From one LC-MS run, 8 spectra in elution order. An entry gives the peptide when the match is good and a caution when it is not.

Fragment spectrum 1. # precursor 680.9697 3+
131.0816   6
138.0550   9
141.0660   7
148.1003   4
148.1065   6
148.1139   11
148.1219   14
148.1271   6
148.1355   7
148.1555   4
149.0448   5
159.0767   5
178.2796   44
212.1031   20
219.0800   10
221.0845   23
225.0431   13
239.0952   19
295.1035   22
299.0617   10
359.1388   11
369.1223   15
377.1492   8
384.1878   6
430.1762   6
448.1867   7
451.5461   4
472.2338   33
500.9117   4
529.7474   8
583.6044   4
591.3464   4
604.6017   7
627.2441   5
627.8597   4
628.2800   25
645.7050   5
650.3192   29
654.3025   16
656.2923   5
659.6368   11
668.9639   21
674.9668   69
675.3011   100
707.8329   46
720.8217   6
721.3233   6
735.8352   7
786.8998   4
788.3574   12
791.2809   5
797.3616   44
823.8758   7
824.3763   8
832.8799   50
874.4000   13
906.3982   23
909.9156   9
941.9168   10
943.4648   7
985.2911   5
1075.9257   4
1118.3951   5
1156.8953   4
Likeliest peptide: unidentified

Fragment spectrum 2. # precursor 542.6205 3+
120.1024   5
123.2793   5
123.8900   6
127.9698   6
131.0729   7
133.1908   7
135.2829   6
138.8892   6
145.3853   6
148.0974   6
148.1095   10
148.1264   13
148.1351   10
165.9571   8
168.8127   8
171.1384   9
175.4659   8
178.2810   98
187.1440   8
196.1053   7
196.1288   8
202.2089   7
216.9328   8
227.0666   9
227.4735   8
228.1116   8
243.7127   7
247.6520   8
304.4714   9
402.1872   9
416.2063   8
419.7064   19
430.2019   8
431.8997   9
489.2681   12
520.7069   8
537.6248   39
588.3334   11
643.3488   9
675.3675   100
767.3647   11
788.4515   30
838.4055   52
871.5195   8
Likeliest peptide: not identified

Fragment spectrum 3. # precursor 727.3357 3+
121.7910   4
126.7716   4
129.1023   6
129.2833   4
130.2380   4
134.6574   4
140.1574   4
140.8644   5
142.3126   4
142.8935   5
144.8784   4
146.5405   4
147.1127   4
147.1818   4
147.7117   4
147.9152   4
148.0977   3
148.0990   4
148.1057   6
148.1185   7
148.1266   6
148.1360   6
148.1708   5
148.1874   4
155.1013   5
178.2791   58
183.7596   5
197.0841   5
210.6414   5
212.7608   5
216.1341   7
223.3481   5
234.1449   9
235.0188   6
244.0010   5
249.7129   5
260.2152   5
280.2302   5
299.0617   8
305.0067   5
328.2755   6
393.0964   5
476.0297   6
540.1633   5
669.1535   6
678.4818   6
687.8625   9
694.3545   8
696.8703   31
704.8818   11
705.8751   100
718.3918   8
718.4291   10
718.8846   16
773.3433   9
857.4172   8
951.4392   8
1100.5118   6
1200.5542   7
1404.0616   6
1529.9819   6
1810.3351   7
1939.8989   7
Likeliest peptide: unassigned

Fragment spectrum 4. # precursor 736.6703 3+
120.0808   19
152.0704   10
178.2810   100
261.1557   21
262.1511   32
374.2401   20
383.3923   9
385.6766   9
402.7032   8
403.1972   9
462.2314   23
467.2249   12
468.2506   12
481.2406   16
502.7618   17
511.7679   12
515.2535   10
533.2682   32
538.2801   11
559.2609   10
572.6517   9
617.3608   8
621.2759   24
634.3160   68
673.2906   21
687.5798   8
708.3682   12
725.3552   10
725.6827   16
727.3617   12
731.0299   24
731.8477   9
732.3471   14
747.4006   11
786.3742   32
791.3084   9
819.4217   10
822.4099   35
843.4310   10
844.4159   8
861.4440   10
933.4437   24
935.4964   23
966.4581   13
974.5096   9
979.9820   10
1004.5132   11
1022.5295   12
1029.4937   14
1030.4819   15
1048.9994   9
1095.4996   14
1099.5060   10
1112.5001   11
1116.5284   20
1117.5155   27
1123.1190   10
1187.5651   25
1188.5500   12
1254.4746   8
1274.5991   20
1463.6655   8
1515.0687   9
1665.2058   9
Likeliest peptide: not identified

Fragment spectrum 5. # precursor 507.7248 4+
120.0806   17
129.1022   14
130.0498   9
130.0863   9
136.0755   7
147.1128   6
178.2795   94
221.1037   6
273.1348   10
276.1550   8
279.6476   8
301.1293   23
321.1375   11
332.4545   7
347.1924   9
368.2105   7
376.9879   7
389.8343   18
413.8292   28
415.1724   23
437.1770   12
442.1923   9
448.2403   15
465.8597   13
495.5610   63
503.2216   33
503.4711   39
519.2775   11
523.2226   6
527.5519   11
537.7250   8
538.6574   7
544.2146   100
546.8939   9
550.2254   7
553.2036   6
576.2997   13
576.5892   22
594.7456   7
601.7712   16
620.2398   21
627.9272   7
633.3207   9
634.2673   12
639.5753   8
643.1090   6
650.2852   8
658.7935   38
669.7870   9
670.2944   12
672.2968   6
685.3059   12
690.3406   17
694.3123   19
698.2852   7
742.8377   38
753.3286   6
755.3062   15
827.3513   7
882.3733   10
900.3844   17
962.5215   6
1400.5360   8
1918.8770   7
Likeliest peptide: unknown

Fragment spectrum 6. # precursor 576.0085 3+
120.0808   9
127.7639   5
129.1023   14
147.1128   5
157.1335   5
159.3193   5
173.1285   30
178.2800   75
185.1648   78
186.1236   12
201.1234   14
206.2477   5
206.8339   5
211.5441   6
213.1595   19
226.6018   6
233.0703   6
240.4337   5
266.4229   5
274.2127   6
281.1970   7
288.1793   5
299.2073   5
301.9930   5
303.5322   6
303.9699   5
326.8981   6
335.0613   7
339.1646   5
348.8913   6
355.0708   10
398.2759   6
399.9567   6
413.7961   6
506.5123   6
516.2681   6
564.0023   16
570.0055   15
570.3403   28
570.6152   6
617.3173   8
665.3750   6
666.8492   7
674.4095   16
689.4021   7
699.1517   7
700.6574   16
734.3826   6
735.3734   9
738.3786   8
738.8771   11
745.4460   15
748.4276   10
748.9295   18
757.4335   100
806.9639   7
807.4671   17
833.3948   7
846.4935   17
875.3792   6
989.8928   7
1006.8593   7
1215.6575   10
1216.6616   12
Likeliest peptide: none found

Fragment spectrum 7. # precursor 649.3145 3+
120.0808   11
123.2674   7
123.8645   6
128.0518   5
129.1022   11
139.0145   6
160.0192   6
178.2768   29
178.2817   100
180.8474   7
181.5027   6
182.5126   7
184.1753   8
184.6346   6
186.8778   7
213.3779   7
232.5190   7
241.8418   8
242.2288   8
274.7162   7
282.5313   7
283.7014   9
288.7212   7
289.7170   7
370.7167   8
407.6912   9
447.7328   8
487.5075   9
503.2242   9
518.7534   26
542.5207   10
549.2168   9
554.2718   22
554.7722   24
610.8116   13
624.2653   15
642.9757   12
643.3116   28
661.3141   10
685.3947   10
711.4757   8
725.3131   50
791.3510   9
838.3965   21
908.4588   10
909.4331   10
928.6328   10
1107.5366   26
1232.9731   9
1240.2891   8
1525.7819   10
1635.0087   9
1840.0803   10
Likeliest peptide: no confident match
Several fragments fit a peptide of similar m/z: FYKIEPEEALTM[Oxidation]TNDK [z=3] - 624.2653 y5+, 725.3131 y6+, 838.3965 y7+, 909.4331 y8+, 1107.5366 b9+

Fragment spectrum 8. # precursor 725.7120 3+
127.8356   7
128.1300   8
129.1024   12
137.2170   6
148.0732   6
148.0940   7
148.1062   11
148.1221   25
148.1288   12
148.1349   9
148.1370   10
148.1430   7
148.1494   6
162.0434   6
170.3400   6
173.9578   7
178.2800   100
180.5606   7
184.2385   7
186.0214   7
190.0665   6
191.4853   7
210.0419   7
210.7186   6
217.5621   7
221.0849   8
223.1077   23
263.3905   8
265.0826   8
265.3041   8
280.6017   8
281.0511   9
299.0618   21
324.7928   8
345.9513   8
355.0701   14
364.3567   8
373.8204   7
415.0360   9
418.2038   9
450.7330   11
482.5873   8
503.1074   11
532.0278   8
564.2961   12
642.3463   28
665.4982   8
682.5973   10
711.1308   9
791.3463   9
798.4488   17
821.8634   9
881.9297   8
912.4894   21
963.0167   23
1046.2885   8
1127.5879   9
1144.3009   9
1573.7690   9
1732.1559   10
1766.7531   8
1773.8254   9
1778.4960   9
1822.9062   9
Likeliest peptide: SYPGFKPGTNTINPAVIEGGR
Est. probability: 60%
Labelled peaks: 223.1077 a2+, 418.2038 y4+, 642.3463 y19+++, 798.4488 y8+, 912.4894 y9+, 963.0167 y19++

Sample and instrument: The sample originates from Bacillus subtilis subsp. subtilis str. 168. Sample details: strain: 168; material: cells, soluble proteome; treatment: in-cell crosslinking with DSSO; extract: crosslinked peptides enriched by cation exchange and size exclusion chromatography. Protease: trypsin. Data were collected on Orbitrap Fusion Lumos.